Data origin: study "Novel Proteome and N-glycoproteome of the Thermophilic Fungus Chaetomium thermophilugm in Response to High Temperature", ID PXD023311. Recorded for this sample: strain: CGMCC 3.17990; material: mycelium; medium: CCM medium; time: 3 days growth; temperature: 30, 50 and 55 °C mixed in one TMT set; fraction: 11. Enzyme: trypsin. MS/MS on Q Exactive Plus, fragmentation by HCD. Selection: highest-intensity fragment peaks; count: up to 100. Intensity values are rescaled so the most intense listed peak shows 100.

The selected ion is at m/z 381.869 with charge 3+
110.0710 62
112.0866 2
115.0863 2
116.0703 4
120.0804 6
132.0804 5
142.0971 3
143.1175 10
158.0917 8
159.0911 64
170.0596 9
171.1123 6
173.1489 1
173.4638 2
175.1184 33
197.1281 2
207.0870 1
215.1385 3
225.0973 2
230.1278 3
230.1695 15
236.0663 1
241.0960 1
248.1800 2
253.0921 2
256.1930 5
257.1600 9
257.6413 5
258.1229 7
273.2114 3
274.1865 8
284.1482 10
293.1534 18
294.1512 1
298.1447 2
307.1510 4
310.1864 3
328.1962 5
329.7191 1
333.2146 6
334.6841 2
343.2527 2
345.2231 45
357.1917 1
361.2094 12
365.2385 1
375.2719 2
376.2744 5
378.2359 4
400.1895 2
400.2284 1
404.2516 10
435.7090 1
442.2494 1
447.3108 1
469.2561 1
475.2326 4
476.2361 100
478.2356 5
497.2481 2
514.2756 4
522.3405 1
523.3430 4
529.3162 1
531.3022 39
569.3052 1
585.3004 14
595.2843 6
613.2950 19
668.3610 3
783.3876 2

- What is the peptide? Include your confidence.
  1) [TMT6plex]-MDHWAVR, probability 99%

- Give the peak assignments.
  110.0710 [immonium H], 112.0866 [immonium R-NH3], 143.1175 [int(AV-CO)], 158.0917 [y1-NH3], 159.0911 [immonium W], 171.1123 [int(AV)], 175.1184 [y1], 225.0973 [int(DH-CO)], 230.1278 [int(WA-CO)], 230.1695 [intact tag], 253.0921 [int(DH)], 257.1600 [y2-NH3], 257.6413 [y4-NH3(2+)], 258.1229 [int(WA)], 274.1865 [y2], 298.1447 [b3-H2O(2+)], 307.1510 [b3(2+)], 328.1962 [y3-NH3], 333.2146 [a1], 334.6841 [y5(2+)], 345.2231 [y3], 357.1917 [int(WAV)], 361.2094 [b1], 400.1895 [b4(2+)], 435.7090 [b5(2+)], 476.2361 [b2], 514.2756 [y4-NH3], 531.3022 [y4], 585.3004 [a3], 595.2843 [b3-H2O], 613.2950 [b3], 668.3610 [y5], 783.3876 [y6]

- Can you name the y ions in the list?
  y1, y2, y3, y4, y5 and y6.